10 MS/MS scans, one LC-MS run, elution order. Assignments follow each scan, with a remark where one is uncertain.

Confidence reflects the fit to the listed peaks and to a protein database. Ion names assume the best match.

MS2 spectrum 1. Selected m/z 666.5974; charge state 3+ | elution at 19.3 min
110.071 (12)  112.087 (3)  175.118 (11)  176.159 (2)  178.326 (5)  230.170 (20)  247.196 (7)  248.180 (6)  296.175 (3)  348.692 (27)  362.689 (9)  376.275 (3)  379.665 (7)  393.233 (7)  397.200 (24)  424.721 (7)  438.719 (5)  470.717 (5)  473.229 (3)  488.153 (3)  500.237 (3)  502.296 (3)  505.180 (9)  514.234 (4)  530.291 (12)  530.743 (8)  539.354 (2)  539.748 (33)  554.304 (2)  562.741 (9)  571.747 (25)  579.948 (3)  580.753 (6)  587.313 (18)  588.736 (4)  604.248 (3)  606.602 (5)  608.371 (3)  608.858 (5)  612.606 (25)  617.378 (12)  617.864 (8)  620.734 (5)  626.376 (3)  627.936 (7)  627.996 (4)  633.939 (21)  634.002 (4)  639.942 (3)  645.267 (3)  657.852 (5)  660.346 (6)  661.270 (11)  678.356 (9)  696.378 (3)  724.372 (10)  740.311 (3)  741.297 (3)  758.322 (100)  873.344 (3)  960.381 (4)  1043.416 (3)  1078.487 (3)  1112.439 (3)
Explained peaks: 175.12 is y1 +R; 505.18 is y3 +SY(ph); 604.25 is y4 +V; 661.27 is y5 +G; 758.32 is y6 +P; 379.67 is y6²⁺; 873.34 is y7 +D; 960.38 is y8 +S; 393.23 is b1 +(tmt)-Y; 530.29 is b2 +H; 587.31 is b3 +G; 724.37 is b4 +H; 362.69 is b4²⁺; 620.73 is b8²⁺; 488.15 is y3-NH3; 740.31 is y6-H2O; 741.30 is y6-NH3; 1043.42 is y9-CH4SO; 397.20 is b5-H3PO4²⁺; 470.72 is b6-H3PO4²⁺; 514.23 is b7-H3PO4²⁺; 571.75 is b8-H3PO4²⁺; 502.30 is a2; 696.38 is a4; 633.94 is precursor-H3PO4³⁺; 645.27 is precursor-CH4SO³⁺; 110.07 is imm H; 112.09 is imm R-NH3; 230.17 is whole tag
Rank 1: (tmt)-YHGHS(ph)M(ox)SDPGVSY(ph)R (confident, 99%)
Theoretical neutral mass: 1996.7743 Da
Neutral mass: 1996.770 Da

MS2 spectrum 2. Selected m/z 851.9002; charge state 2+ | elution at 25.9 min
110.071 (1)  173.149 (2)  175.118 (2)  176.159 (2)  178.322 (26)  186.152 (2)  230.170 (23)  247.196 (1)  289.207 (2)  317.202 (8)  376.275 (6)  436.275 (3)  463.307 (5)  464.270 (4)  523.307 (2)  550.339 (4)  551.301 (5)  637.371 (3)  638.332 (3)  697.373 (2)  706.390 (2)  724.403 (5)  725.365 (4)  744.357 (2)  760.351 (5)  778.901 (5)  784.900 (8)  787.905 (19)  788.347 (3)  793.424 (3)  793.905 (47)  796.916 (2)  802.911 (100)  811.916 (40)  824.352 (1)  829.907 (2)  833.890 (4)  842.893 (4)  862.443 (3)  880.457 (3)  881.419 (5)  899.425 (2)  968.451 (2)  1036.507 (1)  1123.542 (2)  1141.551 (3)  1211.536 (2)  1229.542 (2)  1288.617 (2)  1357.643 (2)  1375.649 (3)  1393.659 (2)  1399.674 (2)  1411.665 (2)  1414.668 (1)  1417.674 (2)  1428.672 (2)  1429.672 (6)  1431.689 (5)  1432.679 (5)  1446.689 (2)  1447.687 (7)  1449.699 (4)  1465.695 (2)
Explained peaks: 376.28 is y1 +K(tmt); 463.31 is y2 +S; 550.34 is y3 +S; 637.37 is y4 +S; 724.40 is y5 +S; 317.20 is b1 +(tmt)-S; 464.27 is b2 +F; 551.30 is b3 +S; 638.33 is b4 +S; 725.37 is b5 +S; 706.39 is y5-H2O; 793.42 is y6-H3PO4; 880.46 is y7-H3PO4; 1141.55 is y10-H3PO4; 1288.62 is y11-H3PO4; 881.42 is b7-H3PO4; 968.45 is b8-H3PO4; 1229.54 is b11-H3PO4; 289.21 is a1; 436.28 is a2; 523.31 is a3; 697.37 is a5; 802.91 is precursor-H3PO4²⁺; 842.89 is precursor-H2O²⁺; 230.17 is whole tag
Rank 1: (tmt)-SFSSSSS(ph)SSSSK(tmt) (leaning, 70%); (tmt)-SFSSSS(ph)SSSSSK(tmt) (doubtful, 20%); (tmt)-SFSSSSSS(ph)SSSK(tmt) (doubtful, 10%)
The doubt is over which residue is modified.
Neutral mass: 1701.786 Da

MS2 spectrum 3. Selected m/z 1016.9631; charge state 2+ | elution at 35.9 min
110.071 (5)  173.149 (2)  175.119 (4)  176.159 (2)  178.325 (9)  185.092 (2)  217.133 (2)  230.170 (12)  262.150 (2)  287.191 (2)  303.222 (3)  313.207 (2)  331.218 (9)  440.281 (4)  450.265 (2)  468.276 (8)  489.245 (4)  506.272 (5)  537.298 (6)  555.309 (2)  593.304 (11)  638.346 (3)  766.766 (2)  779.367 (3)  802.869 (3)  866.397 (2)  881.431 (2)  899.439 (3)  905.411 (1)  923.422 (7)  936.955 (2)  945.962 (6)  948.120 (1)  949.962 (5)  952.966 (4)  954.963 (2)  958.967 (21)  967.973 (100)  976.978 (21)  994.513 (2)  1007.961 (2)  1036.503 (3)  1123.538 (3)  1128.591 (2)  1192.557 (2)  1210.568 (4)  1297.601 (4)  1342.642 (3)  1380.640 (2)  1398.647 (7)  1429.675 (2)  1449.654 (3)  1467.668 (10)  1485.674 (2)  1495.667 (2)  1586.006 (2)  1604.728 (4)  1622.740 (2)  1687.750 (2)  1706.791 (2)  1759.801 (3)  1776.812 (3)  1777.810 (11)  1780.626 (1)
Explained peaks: 175.12 is y1 +R; 262.15 is y2 +S; 506.27 is y4 +PF; 593.30 is y5 +S; 779.37 is y7 +GE; 866.40 is y8 +S; 923.42 is y9 +G; 1036.50 is y10 +I; 1123.54 is y11 +S; 1210.57 is y12 +S; 1297.60 is y13 +S; 1398.65 is y14 +T; 331.22 is b1 +(tmt)-T; 468.28 is b2 +H; 489.25 is y4-NH3; 905.41 is y9-H2O; 1192.56 is y12-H2O; 1380.64 is y14-H2O; 1467.67 is y15-H3PO4; 1604.73 is y16-H3PO4; 802.87 is y16-H3PO4²⁺; 450.27 is b2-H2O; 537.30 is b3-H3PO4; 638.35 is b4-H3PO4; 899.44 is b7-H3PO4; 1342.64 is b12-H3PO4; 1429.68 is b13-H3PO4; 303.22 is a1; 440.28 is a2; 967.97 is precursor-H3PO4²⁺; 1007.96 is precursor-H2O²⁺; 185.09 is int SP; 110.07 is imm H; 230.17 is whole tag
Rank 1: (tmt)-THS(ph)TSSSIGSGESPFSR (tentative, 60%); (tmt)-THST(ph)SSSIGSGESPFSR (doubtful, 35%)
The doubt is over which residue is modified.
Neutral mass: 2031.912 Da

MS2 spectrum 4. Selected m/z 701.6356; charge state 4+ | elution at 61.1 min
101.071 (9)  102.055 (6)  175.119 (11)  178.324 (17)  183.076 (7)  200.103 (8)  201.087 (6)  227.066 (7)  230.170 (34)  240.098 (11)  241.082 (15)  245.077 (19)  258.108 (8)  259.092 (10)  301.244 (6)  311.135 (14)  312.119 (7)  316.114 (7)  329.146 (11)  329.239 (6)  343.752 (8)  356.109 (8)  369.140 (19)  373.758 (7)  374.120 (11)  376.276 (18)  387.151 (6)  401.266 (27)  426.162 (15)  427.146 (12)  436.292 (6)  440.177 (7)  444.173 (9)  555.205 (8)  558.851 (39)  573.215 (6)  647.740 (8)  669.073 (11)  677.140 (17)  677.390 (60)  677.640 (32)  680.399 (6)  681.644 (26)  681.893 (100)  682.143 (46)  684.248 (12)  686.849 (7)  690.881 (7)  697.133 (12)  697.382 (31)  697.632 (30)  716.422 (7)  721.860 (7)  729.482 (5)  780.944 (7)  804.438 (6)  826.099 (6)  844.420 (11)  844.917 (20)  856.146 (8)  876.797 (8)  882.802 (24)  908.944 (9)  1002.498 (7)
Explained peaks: 175.12 is y1 +R; 373.76 is y4²⁺ +TLK(tmt); 558.85 is y7²⁺ +QLE; 716.42 is y10²⁺ +SLD; 780.94 is y11²⁺ +E; 1002.50 is y14²⁺ +AY(ph)E; 329.24 is b1 +(tmt)-V; 343.75 is b2²⁺ +K(tmt); 436.29 is b4²⁺ +NA; 686.85 is b7²⁺ +Y(ph)EE; 844.42 is b10²⁺ +SLD; 729.48 is y4-NH3; 301.24 is a1; 677.14 is precursor-H3PO4⁴⁺; 697.13 is precursor-H2O⁴⁺; 697.38 is precursor-NH3⁴⁺; 101.07 is imm Q; 102.06 is imm E; 230.17 is whole tag; 697.63 is precursor-NH3⁴⁺ isotope; 844.92 is b10²⁺ isotope
Rank 1: (tmt)-VK(tmt)NAY(ph)EESLDQLETLK(tmt)R (confident, 99%)
Theoretical neutral mass: 2802.5137 Da
Neutral mass: 2802.513 Da

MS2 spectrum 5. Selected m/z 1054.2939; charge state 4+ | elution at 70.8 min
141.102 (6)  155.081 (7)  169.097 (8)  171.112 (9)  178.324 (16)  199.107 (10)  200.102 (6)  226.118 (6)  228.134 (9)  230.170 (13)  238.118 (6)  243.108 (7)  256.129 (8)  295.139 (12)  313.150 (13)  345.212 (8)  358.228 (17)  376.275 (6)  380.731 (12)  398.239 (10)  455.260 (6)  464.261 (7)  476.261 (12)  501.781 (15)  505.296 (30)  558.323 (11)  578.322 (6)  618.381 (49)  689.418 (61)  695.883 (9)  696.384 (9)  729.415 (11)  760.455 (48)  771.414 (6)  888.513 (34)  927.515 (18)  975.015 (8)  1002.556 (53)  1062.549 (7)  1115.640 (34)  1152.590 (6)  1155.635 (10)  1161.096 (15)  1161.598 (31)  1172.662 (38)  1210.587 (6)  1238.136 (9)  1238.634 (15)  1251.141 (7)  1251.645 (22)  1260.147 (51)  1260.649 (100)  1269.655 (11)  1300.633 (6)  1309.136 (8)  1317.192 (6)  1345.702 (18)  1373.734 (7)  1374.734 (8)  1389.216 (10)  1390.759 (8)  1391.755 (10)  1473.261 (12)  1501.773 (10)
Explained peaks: 476.26 is y4; 729.42 is y6 +PR; 927.52 is y8 +PT; 464.26 is y8²⁺; 1309.14 is y25²⁺; 358.23 is b1 +(tmt)-Q; 505.30 is b2 +F; 618.38 is b3 +I; 689.42 is b4 +A; 760.46 is b5 +A; 888.51 is b6 +Q; 1002.56 is b7 +N; 1115.64 is b8 +L; 1172.66 is b9 +G; 455.26 is y8-H2O²⁺; 1390.76 is y13-H3PO4; 695.88 is y13-H3PO4²⁺; 975.02 is y19-H3PO4²⁺; 1161.10 is y23-H3PO4²⁺; 1260.15 is y25-H3PO4²⁺; 1300.63 is y25-NH3²⁺; 1155.64 is b9-NH3; 141.10 is int PA-CO; 155.08 is int GP; 169.10 is int PA; 171.11 is int LG; 199.11 is int PT; 200.10 is int AQ; 226.12 is int GPA; 228.13 is int NL; 238.12 is int PAS-H2O; 243.11 is int QN; 256.13 is int PAS; 313.15 is int GPAS; 696.38 is int PTPRPF; 230.17 is whole tag; 1161.60 is y23-H3PO4²⁺ isotope; 1260.65 is y25-H3PO4²⁺ isotope; 1391.76 is y13-H3PO4 isotope
Rank 1: (tmt)-QFIAAQNLGPASGLPTPTSSPSSSSLPS(ph)PLSPTPRPFGR (tentative, 40%); (tmt)-QFIAAQNLGPASGLPTPTSSPSSSSLPSPLS(ph)PTPRPFGR (tentative, 40%)
The doubt is over which residue is modified.
Neutral mass: 4213.146 Da

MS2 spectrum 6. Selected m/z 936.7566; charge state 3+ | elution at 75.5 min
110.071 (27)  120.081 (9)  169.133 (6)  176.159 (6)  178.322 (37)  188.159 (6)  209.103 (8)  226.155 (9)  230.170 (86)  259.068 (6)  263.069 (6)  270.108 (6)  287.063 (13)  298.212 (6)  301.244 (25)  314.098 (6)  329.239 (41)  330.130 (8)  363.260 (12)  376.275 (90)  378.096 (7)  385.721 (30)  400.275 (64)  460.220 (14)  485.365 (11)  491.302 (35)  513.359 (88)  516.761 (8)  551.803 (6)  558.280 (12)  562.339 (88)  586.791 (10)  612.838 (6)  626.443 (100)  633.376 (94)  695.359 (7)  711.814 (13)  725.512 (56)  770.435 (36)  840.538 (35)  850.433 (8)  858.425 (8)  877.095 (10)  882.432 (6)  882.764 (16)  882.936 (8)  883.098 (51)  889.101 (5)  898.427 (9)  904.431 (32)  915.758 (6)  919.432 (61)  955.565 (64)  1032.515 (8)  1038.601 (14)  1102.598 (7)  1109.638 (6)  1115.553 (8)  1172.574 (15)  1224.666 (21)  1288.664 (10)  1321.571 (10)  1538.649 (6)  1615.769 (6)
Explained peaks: 376.28 is y1 +K(tmt); 491.30 is y2 +D; 562.34 is y3 +A; 633.38 is y4 +A; 770.44 is y5 +H; 385.72 is y5²⁺; 919.43 is y6 +C(mmts); 460.22 is y6²⁺; 1032.52 is y7 +I; 516.76 is y7²⁺; 329.24 is b1 +(tmt)-V; 400.28 is b2 +A; 513.36 is b3 +I; 626.44 is b4 +L; 725.51 is b5 +V; 840.54 is b6 +D; 955.57 is b7 +D; 1102.60 is b8 +M(ox); 1288.66 is b10 +AD; 1115.55 is y8-H3PO4; 558.28 is y8-H3PO4²⁺; 1172.57 is y9-H3PO4; 586.79 is y9-H3PO4²⁺; 1321.57 is y10-H3PO4; 711.81 is y11-H3PO4²⁺; 1038.60 is b8-CH4SO; 1109.64 is b9-CH4SO; 1224.67 is b10-CH4SO; 301.24 is a1; 485.37 is a3; 209.10 is int HA; 259.07 is int C(mmts)H-CO; 263.07 is int DM(ox); 287.06 is int C(mmts)H; 298.21 is int AIL; 330.13 is int VDD; 378.10 is int DDM(ox); 110.07 is imm H; 230.17 is whole tag
Rank 1: (tmt)-VAILVDDM(ox)ADTC(mmts)GT(ph)IC(mmts)HAADK(tmt) (confident, 99%)
Theoretical neutral mass: 2807.2479 Da
Neutral mass: 2807.248 Da

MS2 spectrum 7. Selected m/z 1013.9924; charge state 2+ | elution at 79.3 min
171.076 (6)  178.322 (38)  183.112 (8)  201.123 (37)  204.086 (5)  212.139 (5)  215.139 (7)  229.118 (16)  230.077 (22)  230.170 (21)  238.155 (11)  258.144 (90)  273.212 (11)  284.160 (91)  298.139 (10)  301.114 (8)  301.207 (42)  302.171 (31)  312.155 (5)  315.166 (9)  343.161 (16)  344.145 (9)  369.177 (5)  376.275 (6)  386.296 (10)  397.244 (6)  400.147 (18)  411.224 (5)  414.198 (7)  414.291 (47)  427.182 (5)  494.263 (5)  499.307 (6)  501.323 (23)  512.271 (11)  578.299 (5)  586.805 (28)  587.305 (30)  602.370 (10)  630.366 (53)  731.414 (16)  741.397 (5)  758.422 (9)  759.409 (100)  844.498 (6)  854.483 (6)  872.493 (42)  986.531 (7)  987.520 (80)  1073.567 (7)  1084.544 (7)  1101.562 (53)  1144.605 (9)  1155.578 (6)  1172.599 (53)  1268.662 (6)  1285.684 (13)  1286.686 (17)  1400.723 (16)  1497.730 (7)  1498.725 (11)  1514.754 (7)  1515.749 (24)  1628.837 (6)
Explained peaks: 400.15 is y3 +TS(ph)L; 301.21 is b1 +(tmt)-A; 414.29 is b2 +I; 501.32 is b3 +S; 630.37 is b4 +E; 759.41 is b5 +E; 872.49 is b6 +L; 987.52 is b7 +D; 1101.56 is b8 +N; 1172.60 is b9 +A; 1285.68 is b10 +L; 1514.75 is b12 +ND; 201.12 is y2-H3PO4; 302.17 is y3-H3PO4; 741.40 is b5-H2O; 854.48 is b6-H2O; 1084.54 is b8-NH3; 1155.58 is b9-NH3; 1268.66 is b10-NH3; 1497.73 is b12-NH3; 273.21 is a1; 386.30 is a2; 602.37 is a4; 731.41 is a5; 844.50 is a6; 1073.57 is a8; 1144.61 is a9; 215.14 is int IT; 229.12 is int LD; 230.08 is int DN; 301.11 is int DNA; 343.16 is int LDN; 414.20 is int LDNA; 230.17 is whole tag; 1286.69 is b10 isotope; 1498.73 is b12-NH3 isotope
Rank 1: (tmt)-AISEELDNALNDITS(ph)L (leaning, 80%); (tmt)-AISEELDNALNDIT(ph)SL (doubtful, 15%)
The doubt is over which residue is modified.
Neutral mass: 2025.970 Da

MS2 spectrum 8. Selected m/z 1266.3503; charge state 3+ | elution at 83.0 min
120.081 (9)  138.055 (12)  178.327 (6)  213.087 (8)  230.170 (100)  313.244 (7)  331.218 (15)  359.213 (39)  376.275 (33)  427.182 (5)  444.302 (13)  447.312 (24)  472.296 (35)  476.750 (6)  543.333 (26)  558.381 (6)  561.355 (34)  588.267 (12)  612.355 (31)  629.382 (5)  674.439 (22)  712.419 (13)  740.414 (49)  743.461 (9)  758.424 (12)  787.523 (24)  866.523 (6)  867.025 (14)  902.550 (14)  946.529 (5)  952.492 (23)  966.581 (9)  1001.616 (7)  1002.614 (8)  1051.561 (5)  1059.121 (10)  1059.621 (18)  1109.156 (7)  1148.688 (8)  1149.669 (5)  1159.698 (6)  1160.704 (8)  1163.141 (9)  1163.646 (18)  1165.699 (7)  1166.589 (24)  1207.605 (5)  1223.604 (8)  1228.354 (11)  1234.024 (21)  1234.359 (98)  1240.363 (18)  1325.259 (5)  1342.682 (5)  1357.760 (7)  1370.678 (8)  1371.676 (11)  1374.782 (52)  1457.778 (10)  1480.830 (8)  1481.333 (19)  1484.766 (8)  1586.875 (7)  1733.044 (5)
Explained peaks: 376.28 is y1 +K(tmt); 447.31 is y2 +A; 561.36 is y3 +N; 674.44 is y4 +I; 787.52 is y5 +I; 902.55 is y6 +D; 1001.62 is y7 +V; 1148.69 is y8 +F; 1374.78 is y10 +PE; 866.52 is y11²⁺ +K(tmt); 966.58 is y13²⁺ +SL; 1059.12 is y16²⁺ +GGA; 359.21 is b1 +(tmt)-E; 472.30 is b2 +L; 543.33 is b3 +A; 1357.76 is y10-NH3; 612.36 is b4-H3PO4; 740.41 is b5-H3PO4; 952.49 is b7-H3PO4; 1051.56 is b8-H3PO4; 1166.59 is b9-H3PO4; 1223.60 is b10-H3PO4; 1370.68 is b11-H3PO4; 1163.14 is b19-H3PO4²⁺; 331.22 is a1; 444.30 is a2; 213.09 is int PD; 427.18 is int PDVD; 558.38 is int SLK(tmt); 588.27 is int PEFVD; 120.08 is imm F; 230.17 is whole tag; 1002.61 is y7 isotope; 1059.62 is y16²⁺ isotope; 1163.65 is b19-H3PO4²⁺ isotope; 1371.68 is b11-H3PO4 isotope
Rank 1: (tmt)-ELAS(ph)QPDVDGFLVGGASLK(tmt)PEFVDIINAK(tmt) (confident, 99%)
Theoretical neutral mass: 3796.0308 Da
Neutral mass: 3796.029 Da

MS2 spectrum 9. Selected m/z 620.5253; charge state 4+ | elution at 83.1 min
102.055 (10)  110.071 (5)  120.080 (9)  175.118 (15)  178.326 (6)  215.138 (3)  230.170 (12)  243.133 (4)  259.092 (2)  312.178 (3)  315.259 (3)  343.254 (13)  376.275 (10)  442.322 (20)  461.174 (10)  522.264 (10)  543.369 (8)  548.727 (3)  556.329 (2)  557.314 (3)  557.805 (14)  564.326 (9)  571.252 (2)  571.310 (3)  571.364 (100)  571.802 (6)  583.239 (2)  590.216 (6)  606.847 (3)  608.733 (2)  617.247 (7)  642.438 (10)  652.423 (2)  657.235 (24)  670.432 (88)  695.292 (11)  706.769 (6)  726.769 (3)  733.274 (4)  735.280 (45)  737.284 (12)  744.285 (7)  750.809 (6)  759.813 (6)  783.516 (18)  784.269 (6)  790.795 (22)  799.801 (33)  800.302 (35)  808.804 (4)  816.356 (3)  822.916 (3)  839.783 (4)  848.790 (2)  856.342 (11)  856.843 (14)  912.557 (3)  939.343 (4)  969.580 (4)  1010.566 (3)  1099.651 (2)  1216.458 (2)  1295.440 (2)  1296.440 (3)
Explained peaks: 175.12 is y1 +R; 312.18 is y2 +H; 461.17 is y3 +C(mmts); 590.22 is y4 +E; 737.28 is y5 +F; 939.34 is y7 +SD; 784.27 is y12²⁺; 848.79 is y13²⁺ +E; 343.25 is b1 +(tmt)-L; 442.32 is b2 +V; 571.36 is b3 +E; 670.43 is b4 +V; 783.52 is b5 +L; 912.56 is b6 +E; 969.58 is b7 +G; 657.24 is y10-H3PO4²⁺; 706.77 is y11-H3PO4²⁺; 735.28 is y12-H3PO4²⁺; 799.80 is y13-H3PO4²⁺; 839.78 is y13-H2O²⁺; 856.34 is y14-H3PO4²⁺; 652.42 is b4-H2O; 822.92 is b13-H3PO4²⁺; 315.26 is a1; 543.37 is a3; 642.44 is a4; 215.14 is int LE-CO; 243.13 is int LE; 102.06 is imm E; 110.07 is imm H; 120.08 is imm F; 230.17 is whole tag; 800.30 is y13-H3PO4²⁺ isotope; 856.84 is y14-H3PO4²⁺ isotope
Rank 1: (tmt)-LVEVLEGVC(mmts)S(ph)RSDFEC(mmts)HR (fairly confident, 90%); (tmt)-LVEVLEGVC(mmts)SRS(ph)DFEC(mmts)HR (doubtful, 5%)
The doubt is over which residue is modified.
Theoretical neutral mass: 2478.0768 Da
Neutral mass: 2478.072 Da

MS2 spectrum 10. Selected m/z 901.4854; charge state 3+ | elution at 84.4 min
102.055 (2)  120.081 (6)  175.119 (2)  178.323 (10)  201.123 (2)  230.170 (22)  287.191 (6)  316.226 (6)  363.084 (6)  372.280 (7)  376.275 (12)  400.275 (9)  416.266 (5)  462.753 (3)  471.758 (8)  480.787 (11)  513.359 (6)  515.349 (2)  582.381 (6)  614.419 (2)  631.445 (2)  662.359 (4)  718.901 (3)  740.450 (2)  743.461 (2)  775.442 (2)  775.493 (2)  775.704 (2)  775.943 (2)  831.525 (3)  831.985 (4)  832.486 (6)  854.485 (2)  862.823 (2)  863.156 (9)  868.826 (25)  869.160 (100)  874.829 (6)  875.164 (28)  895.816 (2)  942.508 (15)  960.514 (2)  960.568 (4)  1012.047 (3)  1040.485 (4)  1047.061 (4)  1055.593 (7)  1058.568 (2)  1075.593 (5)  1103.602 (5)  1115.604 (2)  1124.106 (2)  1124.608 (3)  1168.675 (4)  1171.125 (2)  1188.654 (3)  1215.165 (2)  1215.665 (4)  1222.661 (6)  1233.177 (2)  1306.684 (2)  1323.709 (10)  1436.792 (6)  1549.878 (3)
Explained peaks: 376.28 is y1 +K(tmt); 631.45 is y3 +VR; 316.23 is y3²⁺; 831.53 is y5 +AE; 416.27 is y5²⁺; 960.57 is y6 +E; 480.79 is y6²⁺; 1075.59 is y7 +D; 1222.66 is y8 +F; 1323.71 is y9 +T; 662.36 is y9²⁺; 1436.79 is y10 +L; 718.90 is y10²⁺; 1549.88 is y11 +L; 775.44 is y11²⁺; 831.99 is y12²⁺ +L; 1012.05 is y16²⁺; 287.19 is b1 +(tmt)-G; 400.28 is b2 +I; 513.36 is b3 +L; 1040.49 is b8; 515.35 is y2-NH3; 614.42 is y3-NH3; 743.46 is y4-NH3; 1058.57 is y7-NH3; 1306.68 is y9-NH3; 582.38 is b4-H3PO4; 740.45 is b6-H3PO4; 942.51 is b8-H3PO4; 1055.59 is b9-H3PO4; 1168.68 is b10-H3PO4; 372.28 is a2; 868.83 is precursor-H3PO4³⁺; 895.82 is precursor-NH3³⁺; 102.06 is imm E; 120.08 is imm F; 230.17 is whole tag; 775.94 is y11²⁺ isotope; 832.49 is y12²⁺ isotope
Rank 1: (tmt)-GILS(ph)GTSDLLLTFDEAEVRK(tmt) (fairly confident, 90%)
Theoretical neutral mass: 2701.4345 Da
Neutral mass: 2701.434 Da

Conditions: Sample from Mus musculus. The study asks how the natural compound Corylin delays aging in mice, using proteome, phosphoproteome and lysine acetylome profiling of quadriceps, kidney and liver from male and female mice. Young, aged, and aged Corylin-treated mice are compared, with samples multiplexed by TMT 10-plex labeling alongside a pooled reference channel. These runs are the phosphoproteome part. Experimental condition: strain: C57BL/6J; material: quadriceps muscle; extract: TiO2 phosphopeptide enrichment (acetyl-lysine flow-through); sex: female; mixed groups: young, aged, aged + Corylin, pooled reference. Proteins were proteolysed with trypsin. What were the spectra measured on? Orbitrap Fusion Lumos.